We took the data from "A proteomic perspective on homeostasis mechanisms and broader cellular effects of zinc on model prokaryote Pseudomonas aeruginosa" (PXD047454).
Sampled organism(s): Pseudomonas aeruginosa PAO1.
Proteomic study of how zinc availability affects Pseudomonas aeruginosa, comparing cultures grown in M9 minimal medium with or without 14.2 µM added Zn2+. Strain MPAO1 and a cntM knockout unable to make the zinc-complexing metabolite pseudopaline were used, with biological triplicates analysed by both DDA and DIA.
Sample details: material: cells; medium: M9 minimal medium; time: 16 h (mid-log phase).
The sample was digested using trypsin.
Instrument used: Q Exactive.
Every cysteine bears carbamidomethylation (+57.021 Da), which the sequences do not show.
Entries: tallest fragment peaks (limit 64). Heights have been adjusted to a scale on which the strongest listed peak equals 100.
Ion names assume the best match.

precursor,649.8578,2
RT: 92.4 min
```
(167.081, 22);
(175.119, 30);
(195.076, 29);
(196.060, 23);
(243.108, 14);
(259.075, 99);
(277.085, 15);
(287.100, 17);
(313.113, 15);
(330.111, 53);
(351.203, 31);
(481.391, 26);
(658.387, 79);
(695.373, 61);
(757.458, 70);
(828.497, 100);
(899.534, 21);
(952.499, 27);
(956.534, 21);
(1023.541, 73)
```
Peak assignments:
  175.119 y(1)
  243.108 int NGA
  287.100 int DNG
  658.387 y(6)
  757.458 y(7)
  828.497 y(8)
  899.534 y(9)
Putative peptide: LDNGAAVAIVAER
Chance of being right: 99%
Alternative assignments: none
Molecular formula: C55H95N17O19 | Mass error: +1.6 ppm | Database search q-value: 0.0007 | Source protein: Probable Resistance-Nodulation-Cell Division (RND) efflux membrane fusion protein (PA4374, Q9HW28) | Residues: 358-370 | Organism: Pseudomonas aeruginosa | Neutral mass: 1297.701 Da